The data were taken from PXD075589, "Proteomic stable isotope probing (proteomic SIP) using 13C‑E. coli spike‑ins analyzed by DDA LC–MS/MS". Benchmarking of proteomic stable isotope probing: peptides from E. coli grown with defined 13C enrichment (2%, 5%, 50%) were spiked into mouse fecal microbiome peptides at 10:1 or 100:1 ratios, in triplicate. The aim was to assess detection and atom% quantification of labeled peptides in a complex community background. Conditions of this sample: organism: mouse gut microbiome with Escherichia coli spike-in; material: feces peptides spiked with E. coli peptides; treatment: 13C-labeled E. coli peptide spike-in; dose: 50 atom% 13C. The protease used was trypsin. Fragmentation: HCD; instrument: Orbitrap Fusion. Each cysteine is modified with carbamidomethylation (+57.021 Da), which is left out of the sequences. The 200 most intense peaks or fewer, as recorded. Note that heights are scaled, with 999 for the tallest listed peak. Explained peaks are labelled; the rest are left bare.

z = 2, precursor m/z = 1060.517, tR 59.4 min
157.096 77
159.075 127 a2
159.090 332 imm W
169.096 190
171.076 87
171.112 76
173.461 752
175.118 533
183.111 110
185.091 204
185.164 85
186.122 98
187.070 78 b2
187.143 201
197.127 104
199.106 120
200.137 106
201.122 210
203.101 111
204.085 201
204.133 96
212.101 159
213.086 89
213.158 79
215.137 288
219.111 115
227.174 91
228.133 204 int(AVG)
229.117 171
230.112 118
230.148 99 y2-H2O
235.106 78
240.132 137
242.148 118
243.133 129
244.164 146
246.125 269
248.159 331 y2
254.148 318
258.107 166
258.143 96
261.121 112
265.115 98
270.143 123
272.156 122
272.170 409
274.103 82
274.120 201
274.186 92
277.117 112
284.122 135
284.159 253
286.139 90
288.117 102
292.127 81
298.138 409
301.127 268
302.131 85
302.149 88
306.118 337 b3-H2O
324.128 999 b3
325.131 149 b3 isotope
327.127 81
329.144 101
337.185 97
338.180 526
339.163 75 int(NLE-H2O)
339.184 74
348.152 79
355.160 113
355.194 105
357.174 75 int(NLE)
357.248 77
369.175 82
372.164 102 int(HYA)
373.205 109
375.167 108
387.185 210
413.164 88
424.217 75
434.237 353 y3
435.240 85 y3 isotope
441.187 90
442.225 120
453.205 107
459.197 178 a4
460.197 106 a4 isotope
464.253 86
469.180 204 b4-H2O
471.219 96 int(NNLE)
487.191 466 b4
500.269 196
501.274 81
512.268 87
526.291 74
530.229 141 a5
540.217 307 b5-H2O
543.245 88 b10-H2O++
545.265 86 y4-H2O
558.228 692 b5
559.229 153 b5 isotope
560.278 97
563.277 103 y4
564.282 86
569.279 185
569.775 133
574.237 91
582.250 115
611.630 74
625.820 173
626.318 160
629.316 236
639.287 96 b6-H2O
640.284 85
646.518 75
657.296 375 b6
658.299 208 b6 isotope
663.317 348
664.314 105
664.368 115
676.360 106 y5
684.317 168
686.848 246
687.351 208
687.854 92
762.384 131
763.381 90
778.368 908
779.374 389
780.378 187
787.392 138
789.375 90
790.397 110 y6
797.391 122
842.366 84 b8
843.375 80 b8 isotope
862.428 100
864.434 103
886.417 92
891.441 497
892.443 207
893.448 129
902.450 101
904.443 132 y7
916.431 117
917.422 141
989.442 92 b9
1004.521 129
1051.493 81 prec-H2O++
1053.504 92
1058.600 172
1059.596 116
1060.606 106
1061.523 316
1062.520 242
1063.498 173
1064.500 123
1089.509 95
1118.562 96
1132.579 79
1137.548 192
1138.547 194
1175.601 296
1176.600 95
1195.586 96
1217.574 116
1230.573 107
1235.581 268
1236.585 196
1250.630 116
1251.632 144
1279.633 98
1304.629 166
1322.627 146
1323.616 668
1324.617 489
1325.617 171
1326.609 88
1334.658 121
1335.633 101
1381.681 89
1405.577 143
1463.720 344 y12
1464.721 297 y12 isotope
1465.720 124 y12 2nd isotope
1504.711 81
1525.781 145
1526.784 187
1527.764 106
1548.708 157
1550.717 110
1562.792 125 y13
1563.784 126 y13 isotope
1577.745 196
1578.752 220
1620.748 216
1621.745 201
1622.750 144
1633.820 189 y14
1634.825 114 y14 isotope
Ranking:
* EGHYAVGQFNINNLEWTK (confidence 0.99)
Molecular formula: C96H138N26O29
Calculated mass: 2119.0123 Da
Bonds covered: 13 of 17
Measured neutral mass: 2119.019 Da